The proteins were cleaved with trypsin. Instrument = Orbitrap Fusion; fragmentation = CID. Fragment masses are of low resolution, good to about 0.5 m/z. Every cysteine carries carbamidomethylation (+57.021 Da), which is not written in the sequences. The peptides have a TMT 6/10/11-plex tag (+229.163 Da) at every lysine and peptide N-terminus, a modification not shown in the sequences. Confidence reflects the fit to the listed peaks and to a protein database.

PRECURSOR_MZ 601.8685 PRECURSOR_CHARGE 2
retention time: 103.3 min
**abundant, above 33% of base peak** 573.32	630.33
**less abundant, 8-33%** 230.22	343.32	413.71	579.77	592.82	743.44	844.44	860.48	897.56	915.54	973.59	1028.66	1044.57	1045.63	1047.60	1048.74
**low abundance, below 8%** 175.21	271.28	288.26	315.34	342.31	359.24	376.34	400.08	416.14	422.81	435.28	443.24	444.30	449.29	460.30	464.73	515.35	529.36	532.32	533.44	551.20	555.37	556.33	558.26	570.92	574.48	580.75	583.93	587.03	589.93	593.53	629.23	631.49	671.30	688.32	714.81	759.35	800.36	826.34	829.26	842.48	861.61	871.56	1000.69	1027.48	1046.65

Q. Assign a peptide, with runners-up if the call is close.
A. LTADLTALR [99%]

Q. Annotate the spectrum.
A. 175.21 is y1, 359.24 is y3, 460.30 is y4, 573.32 is y5, 688.32 is y6, 759.35 is y7, 860.48 is y8, 343.32 is b1, 444.30 is b2, 515.35 is b3, 630.33 is b4, 743.44 is b5, 844.44 is b6, 915.54 is b7, 1028.66 is b8, 555.37 is y5-H2O, 897.56 is b7-H2O, 315.34 is a1, 592.82 is parent-H2O²⁺, 574.48 is y5 M+1, 631.49 is b4 M+1, 861.61 is y8 M+1

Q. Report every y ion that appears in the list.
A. y1, y3, y4, y5, y6, y7 and y8.